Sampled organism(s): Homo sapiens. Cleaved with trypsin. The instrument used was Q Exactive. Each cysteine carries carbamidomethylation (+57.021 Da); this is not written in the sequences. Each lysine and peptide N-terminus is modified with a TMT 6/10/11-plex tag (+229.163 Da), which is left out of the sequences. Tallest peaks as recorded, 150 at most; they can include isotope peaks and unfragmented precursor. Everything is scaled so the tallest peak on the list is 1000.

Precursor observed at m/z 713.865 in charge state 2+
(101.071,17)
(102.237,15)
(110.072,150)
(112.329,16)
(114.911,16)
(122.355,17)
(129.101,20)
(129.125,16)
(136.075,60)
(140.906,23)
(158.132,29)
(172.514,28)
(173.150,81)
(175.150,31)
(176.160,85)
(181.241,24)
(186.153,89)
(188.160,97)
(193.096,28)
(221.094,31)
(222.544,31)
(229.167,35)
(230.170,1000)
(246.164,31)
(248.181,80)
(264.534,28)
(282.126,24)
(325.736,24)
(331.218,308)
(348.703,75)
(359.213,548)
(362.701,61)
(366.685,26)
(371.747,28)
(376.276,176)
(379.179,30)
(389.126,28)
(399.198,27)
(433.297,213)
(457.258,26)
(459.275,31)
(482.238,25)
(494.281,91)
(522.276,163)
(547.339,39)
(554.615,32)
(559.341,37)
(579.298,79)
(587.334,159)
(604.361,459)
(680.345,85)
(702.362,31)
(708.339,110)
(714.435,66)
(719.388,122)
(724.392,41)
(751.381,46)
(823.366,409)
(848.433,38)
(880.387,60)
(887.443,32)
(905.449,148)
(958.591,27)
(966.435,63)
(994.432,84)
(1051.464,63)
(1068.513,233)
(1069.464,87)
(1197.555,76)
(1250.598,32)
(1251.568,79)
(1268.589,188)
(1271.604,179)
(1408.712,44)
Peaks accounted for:
376.276	y1
433.297	y2
547.339	y3
604.361	y4
719.388	y5
848.433	y6
905.449	y7
1068.513	y8
359.213	b1
522.276	b2
579.298	b3
708.339	b4
823.366	b5
880.387	b6
994.432	b7
587.334	y4-17
702.362	y5-17
887.443	y7-18
331.218	a1
494.281	a2
680.345	a4
966.435	a7
136.075	Imm-Y
230.170	whole tag
129.125	reporter
Top hit: EYGEDGNGK
Match confidence: 99%
Other candidates: nothing close
Formula: C55[13C]8H97N13[15N]2O22
Calculated mass: 1425.7142 Da
Backbone bonds with an ion: 8 of 8
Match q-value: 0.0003
Protein match: Carnosine N-methyltransferase (CARNMT1, Q8N4J0)
Residues: 138-146
Neutral mass: 1425.715 Da
Order not fixed by the main ion series: none